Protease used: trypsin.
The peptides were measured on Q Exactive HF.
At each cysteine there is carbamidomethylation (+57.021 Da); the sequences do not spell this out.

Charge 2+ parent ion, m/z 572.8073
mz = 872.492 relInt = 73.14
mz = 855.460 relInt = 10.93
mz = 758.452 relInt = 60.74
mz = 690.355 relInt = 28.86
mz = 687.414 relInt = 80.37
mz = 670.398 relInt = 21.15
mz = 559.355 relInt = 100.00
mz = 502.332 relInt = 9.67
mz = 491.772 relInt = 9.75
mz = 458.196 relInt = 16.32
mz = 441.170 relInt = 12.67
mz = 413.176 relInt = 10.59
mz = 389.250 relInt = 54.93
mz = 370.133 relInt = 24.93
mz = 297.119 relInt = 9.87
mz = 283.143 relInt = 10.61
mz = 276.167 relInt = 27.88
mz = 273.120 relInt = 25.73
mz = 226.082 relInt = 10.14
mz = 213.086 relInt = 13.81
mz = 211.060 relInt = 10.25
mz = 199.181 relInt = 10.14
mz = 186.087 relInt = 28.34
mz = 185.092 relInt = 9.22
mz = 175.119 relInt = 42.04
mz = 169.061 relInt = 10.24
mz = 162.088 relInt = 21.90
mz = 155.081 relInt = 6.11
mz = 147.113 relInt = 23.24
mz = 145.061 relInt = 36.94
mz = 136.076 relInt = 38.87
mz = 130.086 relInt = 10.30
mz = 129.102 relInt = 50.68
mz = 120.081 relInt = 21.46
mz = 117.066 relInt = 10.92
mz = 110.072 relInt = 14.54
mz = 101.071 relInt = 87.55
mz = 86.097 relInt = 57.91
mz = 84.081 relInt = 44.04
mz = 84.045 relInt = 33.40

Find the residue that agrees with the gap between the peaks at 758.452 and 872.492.
Gap of 114.040 observed, consistent with residue mass 114.043 for asparagine (N).

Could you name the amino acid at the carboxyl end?
The residue is arginine (R).

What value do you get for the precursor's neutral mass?
First m/z − 1.00728, then × 2: 1143.600 Da.

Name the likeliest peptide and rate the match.
#1 SGQNAQGILTR [0.99]

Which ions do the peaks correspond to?
mz,ion
84.045,Imm-Q-NH3
86.097,Imm-L/I
101.071,Imm-Q
117.066,a2
145.061,b2
175.119,y1
186.087,internal GQ
273.120,b3
276.167,y2
370.133,b4-NH3
389.250,y3
441.170,b5-NH3
458.196,b5
491.772,y9-H2O²⁺
502.332,y4
559.355,y5
687.414,y6
758.452,y7
855.460,y8-NH3
872.492,y8

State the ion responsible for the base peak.
It is y5 at m/z 559.355: the last 5 residues (GILTR), charge 1+.

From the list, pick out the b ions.
b2, b3 and b5.

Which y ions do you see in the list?
y1, y2, y3, y4, y5, y6, y7 and y8.

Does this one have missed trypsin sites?
None were missed.